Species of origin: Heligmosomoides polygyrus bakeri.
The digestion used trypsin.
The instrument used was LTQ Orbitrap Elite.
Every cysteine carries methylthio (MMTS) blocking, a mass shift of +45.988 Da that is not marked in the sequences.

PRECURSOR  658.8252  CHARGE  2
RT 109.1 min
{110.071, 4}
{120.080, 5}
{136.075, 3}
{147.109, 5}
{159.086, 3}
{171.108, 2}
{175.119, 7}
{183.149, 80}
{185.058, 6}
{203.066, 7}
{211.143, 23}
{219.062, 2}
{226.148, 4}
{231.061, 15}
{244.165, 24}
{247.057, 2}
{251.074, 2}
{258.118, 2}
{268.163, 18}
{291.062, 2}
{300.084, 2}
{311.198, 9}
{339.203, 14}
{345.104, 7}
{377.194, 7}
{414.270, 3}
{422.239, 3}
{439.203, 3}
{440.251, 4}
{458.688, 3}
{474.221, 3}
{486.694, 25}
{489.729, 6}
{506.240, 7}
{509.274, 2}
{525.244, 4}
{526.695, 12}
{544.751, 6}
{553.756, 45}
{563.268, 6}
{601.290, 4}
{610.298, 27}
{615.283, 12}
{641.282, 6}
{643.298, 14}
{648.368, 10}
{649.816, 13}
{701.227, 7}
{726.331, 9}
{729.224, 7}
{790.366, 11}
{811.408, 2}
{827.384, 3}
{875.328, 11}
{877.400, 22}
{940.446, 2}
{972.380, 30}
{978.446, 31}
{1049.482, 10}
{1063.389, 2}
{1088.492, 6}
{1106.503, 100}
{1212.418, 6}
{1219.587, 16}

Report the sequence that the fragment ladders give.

The precursor sits at m/z 658.8252 with charge 2+, so the neutral mass is 1315.636 Da.

y ladder (C-terminus first), start = water + proton (19.018):
y1 175.119: +156.101 = R
y3 377.194: +202.075 = a gap that may be A + M, or D + S (this step gives no order)
y4 506.240: +129.046 = E
y5 643.298: +137.058 = H
y6 790.366: +147.068 = F
y7 877.400: +87.034 = S
y8 978.446: +101.046 = T
y9 1049.482: +71.036 = A
y10 1106.503: +57.021 = G
y11 1219.587: +113.084 = L/I
Taking the last y ion from MH+ leaves 97.06 = P

b series, read from the N-terminus, starting from a proton (1.007):
b2 211.143: +210.136 = a gap that may be L/I + P (this step gives no order)
b3 268.163: +57.020 = G
b4 339.203: +71.040 = A
b5 440.251: +101.048 = T
b ion 811.408: +371.157 = residues not identified by this step
b ion 940.446: +129.038 = E
Last b ion to MH+ minus water: 358.19 = residues not identified by this step

These singly charged ions give only part of the sequence: PLGATSFHE[gap 202.075]R. L = Leu or Ile.

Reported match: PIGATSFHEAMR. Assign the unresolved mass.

- AM: calculated 202.078, observed 202.075
Its calculated mass is 1315.634 Da, and the precursor gives 1315.636.

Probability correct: 0.99
Annotation: 175.12 is y1 +R, 377.19 is y3 +AM, 506.24 is y4 +E, 643.30 is y5 +H, 790.37 is y6 +F, 877.40 is y7 +S, 439.20 is y7^2, 978.45 is y8 +T, 489.73 is y8^2, 1049.48 is y9 +A, 525.24 is y9^2, 1106.50 is y10 +G, 553.76 is y10^2, 1219.59 is y11 +I, 610.30 is y11^2, 211.14 is b2 +PI, 268.16 is b3 +G, 339.20 is b4 +A, 440.25 is b5 +T, 811.41 is b8 +SFH, 940.45 is b9 +E, 1088.49 is y10-18, 544.75 is y10-18^2, 601.29 is y11-18^2, 422.24 is b5-18, 509.27 is b6-18, 183.15 is a2, 649.82 is precursor-18^2, 110.07 is imm. H, 120.08 is imm. F